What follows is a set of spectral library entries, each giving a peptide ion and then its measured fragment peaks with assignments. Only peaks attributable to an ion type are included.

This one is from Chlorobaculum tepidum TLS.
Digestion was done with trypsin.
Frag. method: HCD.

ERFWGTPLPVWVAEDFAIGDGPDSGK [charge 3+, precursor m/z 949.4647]
[197.128,19] int. PV
[201.086,10] int. AE
[286.153,13] b2
[291.166,23] y3
[383.207,21] int. PVW
[503.247,17] y5
[560.268,100] y6
[675.293,14] y7
[732.315,87] y8
[777.367,31] b6
[845.398,38] y9
[916.436,20] y10
[959.511,45] a8
[987.503,75] b8
[1063.501,21] y11
[1155.627,39] a10
[1178.538,24] y12
[1183.622,94] b10
[1369.706,28] b11
[1378.617,28] y14
Estimated probability: 99%

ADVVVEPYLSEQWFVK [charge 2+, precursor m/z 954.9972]
[187.071,9] b2
[199.144,26] int. VV
[215.103,7] int. DV
[229.118,10] int. VE
[233.128,8] int. PY-CO
[258.109,5] int. EQ
[258.145,14] a3
[261.123,15] int. PY
[286.140,100] b3
[314.171,10] int. DVV
[334.157,5] int. WF
[345.142,10] int. SEQ
[357.214,18] a4
[367.195,4] b4-H2O
[374.206,8] int. PYL
[385.208,47] b4
[393.250,10] y3
[433.222,6] int. WFV
[458.226,5] int. LSEQ
[462.213,5] int. QWF
[531.221,7] int. SEQW
[579.329,17] y4
[590.286,9] int. PYLSE
[690.359,6] y5-NH3
[707.387,9] y5
[718.342,17] int. PYLSEQ
[923.461,19] y7
[1036.544,17] y8
[1296.662,55] y10
[1407.694,11] y11-H2O
[1425.708,16] y11
[1524.765,12] y12
Estimated probability: 90%